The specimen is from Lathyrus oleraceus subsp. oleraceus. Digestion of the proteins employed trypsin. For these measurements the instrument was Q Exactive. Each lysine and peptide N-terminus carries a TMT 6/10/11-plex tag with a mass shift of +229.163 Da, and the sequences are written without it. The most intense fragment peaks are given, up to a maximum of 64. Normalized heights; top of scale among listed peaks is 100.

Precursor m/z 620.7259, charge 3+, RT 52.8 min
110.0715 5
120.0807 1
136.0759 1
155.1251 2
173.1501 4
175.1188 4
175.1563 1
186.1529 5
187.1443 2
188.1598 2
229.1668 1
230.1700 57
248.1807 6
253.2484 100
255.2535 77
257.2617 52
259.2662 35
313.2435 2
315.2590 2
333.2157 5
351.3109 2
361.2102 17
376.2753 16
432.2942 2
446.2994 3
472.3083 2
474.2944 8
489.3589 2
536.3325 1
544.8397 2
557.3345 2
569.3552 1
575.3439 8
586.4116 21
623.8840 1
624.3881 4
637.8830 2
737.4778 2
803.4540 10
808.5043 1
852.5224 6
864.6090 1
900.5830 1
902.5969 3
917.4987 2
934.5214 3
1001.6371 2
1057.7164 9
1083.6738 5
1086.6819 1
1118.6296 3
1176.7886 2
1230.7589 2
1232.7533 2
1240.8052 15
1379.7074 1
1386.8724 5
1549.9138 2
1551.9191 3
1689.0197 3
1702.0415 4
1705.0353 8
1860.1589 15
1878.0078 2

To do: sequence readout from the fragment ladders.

The uncharged mass of the precursor at m/z 620.7259 (3+) is 1859.156 Da.

y-ion ladder, read starting at the C-terminus, from H2O plus a proton (19.018):
y1 376.2753: +357.2575 = K(+229.16)
y2 489.3589: +113.0836 = L/I
y3 586.4116: +97.0527 = P
y5 1057.7164: +471.3048 = a gap consistent with K(+229.16) + N
y(n) 1386.8724: +329.1560 = a stretch of undetermined residues
From: last y ion; to: whole peptide (MH+); difference: 473.29 = a gap consistent with F + P, or L/I + M, after taking off the terminal +229.16

b fragments, read from the N-terminus, starting with one proton (1.007):
b1 361.2102: +360.2029 = M with the terminal +229.16
b2 474.2944: +113.0842 = L/I
b3 575.3439: +101.0495 = T
b5 803.4540: +228.1101 = a gap consistent with D + L/I, or E + V, or M + P
b6 917.4987: +114.0447 = N

b 917.4987 plus y 586.4116 differs from the neutral mass plus two protons by 357.26 = K(+229.16)

The steps fix MLT[228.1101]NKPLK, where a mass stands for residues that they leave open. Any L could be I.

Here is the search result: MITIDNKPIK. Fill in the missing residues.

ID weighs 228.111, for the gap of 228.1101.
Total: 1859.152 Da calculated, 1859.156 Da from the precursor.

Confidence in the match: secure
Marked peaks: intact tag = 230.17, a1+ = 333.22, b1+ = 361.21, y1+ = 376.28, a2+ = 446.30, b2+ = 474.29, y2+ = 489.36, b3-H2O+ = 557.33, b3+ = 575.34, y3+ = 586.41, b7++ = 637.88, b5+ = 803.45, b6+ = 917.50, y5+ = 1057.72, y8+ = 1386.87, p+ = 1860.16